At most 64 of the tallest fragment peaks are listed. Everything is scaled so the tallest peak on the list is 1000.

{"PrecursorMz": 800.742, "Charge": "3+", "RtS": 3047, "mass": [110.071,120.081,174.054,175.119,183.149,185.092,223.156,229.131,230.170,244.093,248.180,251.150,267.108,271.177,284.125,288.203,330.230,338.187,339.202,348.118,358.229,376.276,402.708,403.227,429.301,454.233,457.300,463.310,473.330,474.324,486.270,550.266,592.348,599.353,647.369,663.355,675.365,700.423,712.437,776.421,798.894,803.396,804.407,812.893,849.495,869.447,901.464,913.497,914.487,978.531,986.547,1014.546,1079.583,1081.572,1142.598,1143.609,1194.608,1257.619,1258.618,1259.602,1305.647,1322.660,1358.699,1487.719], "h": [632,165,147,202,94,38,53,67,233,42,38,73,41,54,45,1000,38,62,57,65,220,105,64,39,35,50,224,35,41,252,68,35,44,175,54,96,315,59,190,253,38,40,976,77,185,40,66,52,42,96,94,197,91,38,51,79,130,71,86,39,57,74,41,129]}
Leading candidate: (tmt)-QVW(diox)EPLQDTEHLIM(ox)DLR (confidence 0.90)
Modified residues: a TMT 6/10/11-plex tag on the N-terminus, dioxidation on W3 and oxidation on M14 | Molecular formula: C102[13C]4H167N26[15N]O34S | Organism: Homo sapiens | Observed mass: 2399.204 Da
Peaks accounted for: 110.071 -> H immonium, 175.119 -> y1, 223.156 -> int(HL-CO), 230.170 -> cleaved tag, 244.093 -> int(QD), 251.150 -> int(HL), 267.108 -> int(EH), 271.177 -> y2-NH3, 288.203 -> y2, 330.230 -> a1, 339.202 -> int(PLQ), 348.118 -> int(W(diox)E), 358.229 -> b1, 403.227 -> y3, 429.301 -> a2, 454.233 -> int(PLQD), 457.300 -> b2, 486.270 -> y4-CH4SO, 550.266 -> y4, 599.353 -> y5-CH4SO, 647.369 -> a3, 663.355 -> y5, 675.365 -> b3, 712.437 -> y6-CH4SO, 776.421 -> y6, 798.894 -> y13++, 804.407 -> b4, 812.893 -> b11++, 849.495 -> y7-CH4SO, 869.447 -> b12++, 901.464 -> b5, 913.497 -> y7, 978.531 -> y8-CH4SO, 986.547 -> a6, 1014.546 -> b6, 1079.583 -> y9-CH4SO, 1142.598 -> b7, 1194.608 -> y10-CH4SO, 1257.619 -> b8, 1258.618 -> y10, 1358.699 -> b9, 1487.719 -> b10

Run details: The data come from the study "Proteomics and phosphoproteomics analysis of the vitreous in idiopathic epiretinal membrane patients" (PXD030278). The sample was obtained from Homo sapiens. Sample details: material: vitreous humor. The proteins had been digested by trypsin. Spectra were acquired by HCD fragmentation; the instrument was Orbitrap Exploris 480.